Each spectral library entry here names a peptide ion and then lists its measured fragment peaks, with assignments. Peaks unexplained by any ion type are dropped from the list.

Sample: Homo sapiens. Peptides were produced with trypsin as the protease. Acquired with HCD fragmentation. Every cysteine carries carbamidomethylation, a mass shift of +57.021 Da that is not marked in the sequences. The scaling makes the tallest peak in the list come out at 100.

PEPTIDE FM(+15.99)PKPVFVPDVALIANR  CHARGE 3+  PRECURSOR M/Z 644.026
104.053|11.2 (imm M)
120.081|100.0 (imm F)
175.119|42.9 (y_1)
289.162|7.1 (y_2)
295.111|21.9 (b_2)
312.154|25.3 (VPD internal)
344.198|11.9 (PVF internal)
360.199|24.6 (y_3)
383.192|10.9 (PDVA internal)
443.265|11.2 (PVFV internal)
473.284|41.6 (y_4)
484.779|20.0 (y_9²⁺)
569.345|25.0 (y_5-NH3)
586.367|41.8 (y_5)
657.405|49.1 (y_6)
668.416|37.5 (PKPVFV internal)
756.473|28.6 (y_7)
863.449|11.9 (b_7)
871.502|23.8 (y_8)
962.516|13.9 (b_8)
968.552|62.4 (y_9)
P(correct): 99%